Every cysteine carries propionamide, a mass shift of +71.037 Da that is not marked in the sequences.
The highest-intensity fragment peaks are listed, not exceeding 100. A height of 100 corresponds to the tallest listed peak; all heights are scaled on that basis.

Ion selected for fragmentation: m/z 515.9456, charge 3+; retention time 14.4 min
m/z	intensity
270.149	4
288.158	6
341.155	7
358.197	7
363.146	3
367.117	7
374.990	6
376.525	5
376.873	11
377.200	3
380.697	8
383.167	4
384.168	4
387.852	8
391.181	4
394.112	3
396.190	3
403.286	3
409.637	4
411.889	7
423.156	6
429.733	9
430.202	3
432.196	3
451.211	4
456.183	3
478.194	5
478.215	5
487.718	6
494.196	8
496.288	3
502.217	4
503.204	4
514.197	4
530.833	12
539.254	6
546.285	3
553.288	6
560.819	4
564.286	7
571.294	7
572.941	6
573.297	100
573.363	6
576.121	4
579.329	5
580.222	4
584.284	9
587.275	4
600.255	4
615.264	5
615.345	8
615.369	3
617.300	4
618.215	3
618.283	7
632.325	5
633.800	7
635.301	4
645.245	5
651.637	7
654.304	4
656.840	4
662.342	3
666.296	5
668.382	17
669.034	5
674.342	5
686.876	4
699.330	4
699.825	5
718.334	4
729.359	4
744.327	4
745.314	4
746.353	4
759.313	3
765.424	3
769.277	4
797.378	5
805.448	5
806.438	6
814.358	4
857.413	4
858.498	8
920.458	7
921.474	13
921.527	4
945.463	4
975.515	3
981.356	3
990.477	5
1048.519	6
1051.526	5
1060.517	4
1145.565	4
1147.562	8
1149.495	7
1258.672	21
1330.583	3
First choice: SSIIPQDHHEVKR
Match confidence: 99%
Mods: none; Explained intensity: 29%; Species: Homo sapiens; Neutral mass: 1544.815 Da
Fragment assignments: 270.149 -> b3-18, 288.158 -> b3, 564.286 -> y9-18^2+, 573.297 -> y9^2+, 615.264 -> internal-PQDHH, 668.382 -> y5, 805.448 -> y6, 920.458 -> y7, 1048.519 -> y8, 1145.565 -> y9, 1258.672 -> y10

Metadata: Species of origin: Homo sapiens. Protein digestion was performed with trypsin. These spectra were measured on timsTOF Pro.